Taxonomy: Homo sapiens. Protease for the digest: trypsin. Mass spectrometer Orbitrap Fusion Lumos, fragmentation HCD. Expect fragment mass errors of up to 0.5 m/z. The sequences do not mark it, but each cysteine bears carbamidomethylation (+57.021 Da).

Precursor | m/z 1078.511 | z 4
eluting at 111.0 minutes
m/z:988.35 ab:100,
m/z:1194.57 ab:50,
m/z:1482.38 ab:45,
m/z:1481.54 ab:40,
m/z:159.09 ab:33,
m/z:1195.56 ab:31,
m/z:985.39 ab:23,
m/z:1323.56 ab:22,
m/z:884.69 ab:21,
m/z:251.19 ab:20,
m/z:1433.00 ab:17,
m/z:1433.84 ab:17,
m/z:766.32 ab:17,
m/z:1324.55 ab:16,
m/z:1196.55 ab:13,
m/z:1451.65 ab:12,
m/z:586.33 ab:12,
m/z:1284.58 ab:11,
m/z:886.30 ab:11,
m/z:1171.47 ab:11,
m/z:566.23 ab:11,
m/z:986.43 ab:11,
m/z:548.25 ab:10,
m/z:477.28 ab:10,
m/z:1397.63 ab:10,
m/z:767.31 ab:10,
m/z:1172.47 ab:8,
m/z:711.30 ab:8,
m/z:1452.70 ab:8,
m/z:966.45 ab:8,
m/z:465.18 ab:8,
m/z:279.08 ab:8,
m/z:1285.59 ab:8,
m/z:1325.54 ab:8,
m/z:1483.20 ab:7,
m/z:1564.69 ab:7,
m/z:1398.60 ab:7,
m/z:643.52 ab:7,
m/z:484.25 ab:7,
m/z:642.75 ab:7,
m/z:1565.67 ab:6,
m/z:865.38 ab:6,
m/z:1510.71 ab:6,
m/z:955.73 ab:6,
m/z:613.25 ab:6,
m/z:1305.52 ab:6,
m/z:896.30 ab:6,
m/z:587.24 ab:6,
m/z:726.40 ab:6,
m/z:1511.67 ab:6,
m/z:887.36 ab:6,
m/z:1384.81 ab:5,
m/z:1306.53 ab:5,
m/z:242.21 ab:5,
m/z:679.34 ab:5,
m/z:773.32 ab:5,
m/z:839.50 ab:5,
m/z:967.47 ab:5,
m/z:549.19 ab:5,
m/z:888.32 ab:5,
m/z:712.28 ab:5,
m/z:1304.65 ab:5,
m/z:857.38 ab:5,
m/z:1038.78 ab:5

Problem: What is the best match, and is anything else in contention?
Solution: DYWTYQGSFTTPPCEECIVWLLLKEPMTVSSDQMAK, probability 0.90

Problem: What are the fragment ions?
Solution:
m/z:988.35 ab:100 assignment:?,
m/z:1194.57 ab:50 assignment:y_11,
m/z:1482.38 ab:45 assignment:?,
m/z:1481.54 ab:40 assignment:y_25^2,
m/z:159.09 ab:33 assignment:imm(W),
m/z:1195.56 ab:31 assignment:y_11 M+1,
m/z:985.39 ab:23 assignment:?,
m/z:1323.56 ab:22 assignment:y_12,
m/z:884.69 ab:21 assignment:?,
m/z:251.19 ab:20 assignment:a_2,
m/z:1433.00 ab:17 assignment:y_24^2,
m/z:1433.84 ab:17 assignment:?,
m/z:766.32 ab:17 assignment:y_7,
m/z:1324.55 ab:16 assignment:y_12 M+1,
m/z:1196.55 ab:13 assignment:?,
m/z:1451.65 ab:12 assignment:y_13,
m/z:586.33 ab:12 assignment:?,
m/z:1284.58 ab:11 assignment:?,
m/z:886.30 ab:11 assignment:a_7,
m/z:1171.47 ab:11 assignment:?,
m/z:566.23 ab:11 assignment:b_4,
m/z:986.43 ab:11 assignment:?,
m/z:548.25 ab:10 assignment:b_4-18,
m/z:477.28 ab:10 assignment:y_4,
m/z:1397.63 ab:10 assignment:?,
m/z:767.31 ab:10 assignment:y_7 M+1,
m/z:1172.47 ab:8 assignment:?,
m/z:711.30 ab:8 assignment:b_5-18,
m/z:1452.70 ab:8 assignment:y_13 M+1,
m/z:966.45 ab:8 assignment:y_9,
m/z:465.18 ab:8 assignment:b_3,
m/z:279.08 ab:8 assignment:b_2,
m/z:1285.59 ab:8 assignment:?,
m/z:1325.54 ab:8 assignment:?,
m/z:1483.20 ab:7 assignment:?,
m/z:1564.69 ab:7 assignment:y_14,
m/z:1398.60 ab:7 assignment:?,
m/z:643.52 ab:7 assignment:?,
m/z:484.25 ab:7 assignment:?,
m/z:642.75 ab:7 assignment:?,
m/z:1565.67 ab:6 assignment:y_14 M+1,
m/z:865.38 ab:6 assignment:y_8,
m/z:1510.71 ab:6 assignment:?,
m/z:955.73 ab:6 assignment:?,
m/z:613.25 ab:6 assignment:?,
m/z:1305.52 ab:6 assignment:y_12-18,
m/z:896.30 ab:6 assignment:b_7-18,
m/z:587.24 ab:6 assignment:?,
m/z:726.40 ab:6 assignment:y_13^2,
m/z:1511.67 ab:6 assignment:?,
m/z:887.36 ab:6 assignment:?,
m/z:1384.81 ab:5 assignment:?,
m/z:1306.53 ab:5 assignment:?,
m/z:242.21 ab:5 assignment:?,
m/z:679.34 ab:5 assignment:y_6,
m/z:773.32 ab:5 assignment:?,
m/z:839.50 ab:5 assignment:?,
m/z:967.47 ab:5 assignment:y_9 M+1,
m/z:549.19 ab:5 assignment:b_4-18 M+1,
m/z:888.32 ab:5 assignment:?,
m/z:712.28 ab:5 assignment:b_5-18 M+1,
m/z:1304.65 ab:5 assignment:?,
m/z:857.38 ab:5 assignment:b_6,
m/z:1038.78 ab:5 assignment:y_18^2